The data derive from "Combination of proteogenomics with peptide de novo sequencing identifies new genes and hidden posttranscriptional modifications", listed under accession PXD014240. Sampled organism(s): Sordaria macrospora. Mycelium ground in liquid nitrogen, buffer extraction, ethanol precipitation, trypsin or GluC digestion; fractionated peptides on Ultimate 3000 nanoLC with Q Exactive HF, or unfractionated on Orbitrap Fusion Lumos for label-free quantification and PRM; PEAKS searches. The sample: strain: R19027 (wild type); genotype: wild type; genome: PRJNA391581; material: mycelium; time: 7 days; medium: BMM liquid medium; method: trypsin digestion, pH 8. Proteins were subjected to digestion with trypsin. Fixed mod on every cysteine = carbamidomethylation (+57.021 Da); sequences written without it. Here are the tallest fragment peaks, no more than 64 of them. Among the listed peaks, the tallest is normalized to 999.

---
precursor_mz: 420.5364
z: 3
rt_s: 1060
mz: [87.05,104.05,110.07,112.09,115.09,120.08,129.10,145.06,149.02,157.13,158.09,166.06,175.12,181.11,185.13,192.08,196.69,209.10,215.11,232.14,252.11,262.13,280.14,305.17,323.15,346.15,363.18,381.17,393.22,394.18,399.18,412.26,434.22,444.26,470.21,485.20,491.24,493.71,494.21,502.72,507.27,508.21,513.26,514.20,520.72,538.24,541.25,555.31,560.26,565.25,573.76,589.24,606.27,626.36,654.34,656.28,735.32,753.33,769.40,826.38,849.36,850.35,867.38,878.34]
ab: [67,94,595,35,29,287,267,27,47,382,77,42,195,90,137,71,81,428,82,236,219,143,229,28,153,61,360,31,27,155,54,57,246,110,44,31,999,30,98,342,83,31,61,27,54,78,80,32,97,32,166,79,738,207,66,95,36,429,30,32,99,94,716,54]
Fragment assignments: 175.12 = y1+ +R; 232.14 = y2+ +G; 363.18 = y3+ +M; 434.22 = y4+ +A; 491.24 = y5+ +G; 606.27 = y6+ +N(deam); 753.33 = y7+ +F; 867.38 = y8+ +N; 502.72 = y9++ +H; 538.24 = y10++ +A; 573.76 = y11++ +A; 185.13 = b2+ +LA; 393.22 = b4+ +AH; 507.27 = b5+ +N; 826.38 = b8+ +FN(deam)G; 158.09 = y1-NH3+; 215.11 = y2-NH3+; 346.15 = y3-NH3+; 589.24 = y6-NH3+; 850.35 = y8-NH3+; 494.21 = y9-NH3++; 565.25 = y11-NH3++; 157.13 = a2+; 181.11 = internal AH-CO; 209.10 = internal AH; 252.11 = internal HN; 280.14 = internal AAH; 323.15 = internal AHN; 394.18 = internal AAHN; 399.18 = internal HNF; 514.20 = internal HNFN(deam); 87.05 = imm. N; 104.05 = imm. M; 110.07 = imm. H; 112.09 = imm. R-NH3; 120.08 = imm. F
Best candidate: LAAHNFN(deam)GAMGR
ID confidence: almost certain, 99%
Modified residues: deamidation on N7
Chemical formula: C53H82N18O16S
Mass error: -0.3 ppm
Explained intensity: 80%
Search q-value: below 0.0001
From protein: Succinyl-CoA:3-ketoacid-coenzyme A transferase (SMACR_05910, A0A8S8ZW97)